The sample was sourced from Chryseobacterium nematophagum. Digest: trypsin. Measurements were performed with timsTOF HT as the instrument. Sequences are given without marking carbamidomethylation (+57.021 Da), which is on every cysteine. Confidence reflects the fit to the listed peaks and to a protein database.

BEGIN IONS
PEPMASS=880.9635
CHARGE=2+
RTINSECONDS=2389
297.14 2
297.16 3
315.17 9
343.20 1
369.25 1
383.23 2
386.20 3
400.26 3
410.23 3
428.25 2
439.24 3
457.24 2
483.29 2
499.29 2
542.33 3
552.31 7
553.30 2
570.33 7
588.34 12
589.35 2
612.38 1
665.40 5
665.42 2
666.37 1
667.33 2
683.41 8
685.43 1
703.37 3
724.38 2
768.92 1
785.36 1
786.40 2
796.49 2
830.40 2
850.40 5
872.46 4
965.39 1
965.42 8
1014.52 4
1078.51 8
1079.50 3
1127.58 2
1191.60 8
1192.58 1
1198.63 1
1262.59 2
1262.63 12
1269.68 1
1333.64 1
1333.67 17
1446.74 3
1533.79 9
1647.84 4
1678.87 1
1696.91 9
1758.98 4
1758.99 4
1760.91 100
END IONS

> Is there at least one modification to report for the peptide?
Yes: oxidation on M10.

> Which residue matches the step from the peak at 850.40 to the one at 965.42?
The distance between the peaks is 115.02, which fits the residue mass of aspartate (D), 115.03.

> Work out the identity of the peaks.
297.16 (b3-H2O); 315.17 (b3); 343.20 (internal-SIAA); 369.25 (internal-IAAI); 400.26 (a4); 410.23 (b4-H2O); 428.25 (b4); 499.29 (b5); 542.33 (a6); 552.31 (b6-H2O); 553.30 (b6-NH3); 570.33 (b6); 588.34 (y5); 665.40 (b7-H2O); 666.37 (b7-NH3); 667.33 (y12++); 683.41 (b7); 703.37 (y6); 786.40 (y7-CH4SO); 796.49 (b8); 850.40 (y7); 872.46 (p-NH3++); 965.42 (y8); 1014.52 (y9-CH4SO); 1078.51 (y9); 1191.60 (y10); 1198.63 (y11-CH4SO); 1262.63 (y11); 1333.67 (y12); 1446.74 (y13); 1533.79 (y14); 1647.84 (y15); 1760.91 (p)

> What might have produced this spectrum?
INSIAAIIDM(+15.99)DPSKEK, 0.99

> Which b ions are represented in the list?
b3, b4, b5, b6, b7 and b8.